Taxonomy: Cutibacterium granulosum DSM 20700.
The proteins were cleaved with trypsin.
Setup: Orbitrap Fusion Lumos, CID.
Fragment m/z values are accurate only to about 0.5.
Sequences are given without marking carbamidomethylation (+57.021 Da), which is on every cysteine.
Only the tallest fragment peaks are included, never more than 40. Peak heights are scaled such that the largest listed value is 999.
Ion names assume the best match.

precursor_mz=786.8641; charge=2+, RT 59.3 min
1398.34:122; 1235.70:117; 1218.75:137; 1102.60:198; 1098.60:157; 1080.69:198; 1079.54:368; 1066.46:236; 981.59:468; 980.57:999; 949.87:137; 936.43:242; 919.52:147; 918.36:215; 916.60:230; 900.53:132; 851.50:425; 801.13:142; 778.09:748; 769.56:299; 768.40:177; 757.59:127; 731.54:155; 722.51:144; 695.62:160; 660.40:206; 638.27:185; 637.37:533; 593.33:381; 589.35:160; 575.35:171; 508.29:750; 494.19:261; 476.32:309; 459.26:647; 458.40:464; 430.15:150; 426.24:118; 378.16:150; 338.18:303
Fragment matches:
| m/z | ion |
|---|---|
| 338.18 | y2 +YR |
| 508.29 | y4 +GL |
| 637.37 | y5 +E |
| 851.50 | y7 +DV |
| 426.24 | y7++ |
| 980.57 | y8 +E |
| 1079.54 | y9 +V |
| 494.19 | b5 |
| 593.33 | b6 +V |
| 936.43 | b9 +EDV |
| 1235.70 | b12 +EGL |
| 575.35 | b6-H2O |
| 918.36 | b9-H2O |
| 778.09 | parent-H2O++ |
| 638.27 | y5 13C |
| 919.52 | b9-H2O 13C |
| 981.59 | y8 13C |
| 1080.69 | y9 13C |
Hits:
1. GGTDYVEDVEGLYR: 99%
Chemical formula: C68H101N17O26
Monoisotopic mass: 1571.7104 Da
Precursor error: +2.1 ppm
Explained intensity: 59%
Cleavages seen: 6 of 13
Measured neutral mass: 1571.714 Da